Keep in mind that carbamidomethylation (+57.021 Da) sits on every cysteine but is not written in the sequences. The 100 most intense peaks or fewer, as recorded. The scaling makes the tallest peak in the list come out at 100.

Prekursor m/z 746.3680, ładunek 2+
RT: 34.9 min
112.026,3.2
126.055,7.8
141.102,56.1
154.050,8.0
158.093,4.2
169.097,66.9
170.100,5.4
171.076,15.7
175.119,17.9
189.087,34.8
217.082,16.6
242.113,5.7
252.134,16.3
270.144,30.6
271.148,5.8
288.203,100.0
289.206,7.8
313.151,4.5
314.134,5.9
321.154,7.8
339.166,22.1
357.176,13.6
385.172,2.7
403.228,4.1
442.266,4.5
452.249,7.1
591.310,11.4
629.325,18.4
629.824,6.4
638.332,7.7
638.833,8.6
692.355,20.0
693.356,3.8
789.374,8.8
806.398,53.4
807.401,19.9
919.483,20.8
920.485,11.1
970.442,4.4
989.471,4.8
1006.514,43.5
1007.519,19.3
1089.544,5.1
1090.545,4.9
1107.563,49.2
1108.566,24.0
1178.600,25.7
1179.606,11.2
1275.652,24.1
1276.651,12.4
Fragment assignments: y1 +R 175.12, y2 +L 288.20, y3 +D 403.23, y5 +ST 591.31, y6 +T 692.36, y7 +N 806.40, y8 +I 919.48, y9 +S 1006.51, y10 +T 1107.56, y11 +A 1178.60, y12 +P 1275.65, y12++ 638.33, b2 +SE 217.08, b3 +P 314.13, b4 +A 385.17, y1-NH3 158.09, y7-NH3 789.37, y10-H2O 1089.54, y12-H2O++ 629.33, b10-H2O 970.44, a2 189.09, a4 357.18, int. PA-CO 141.10, int. PA 169.10, int. PAT-H2O 252.13, int. PAT 270.14, int. PA M+1 170.10, int. PAT M+1 271.15, y2 M+1 289.21, y12-H2O++ M+1 629.82, y12++ M+1 638.83, y6 M+1 693.36, y7 M+1 807.40, y8 M+1 920.49, y9 M+1 1007.52, y10-H2O M+1 1090.55, y10 M+1 1108.57, y11 M+1 1179.61, y12 M+1 1276.65
Putative peptide: SEPATSINTSTDLR (very strong)
Modifications: none; Theoretical neutral mass: 1490.7213 Da; Mass error: +0.1 ppm; Bond coverage: 11 of 13; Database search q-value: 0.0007; Protein: Photosystem II extrinsic protein O (psbO, P11472); Species: Synechococcus elongatus; Measured neutral mass: 1490.721 Da; Specificity: one end was not made by the enzyme

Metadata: The sample was sourced from Synechococcus elongatus PCC 7942 = FACHB-805. Sample details: strain: PCC 7942; material: isolated thylakoid membranes; genotype: wild type; medium: BG11; treatment: growth light (40 µmol photons m-2 s-1); time: 14 days. Proteolytic enzyme: trypsin. The spectra were recorded on Q Exactive.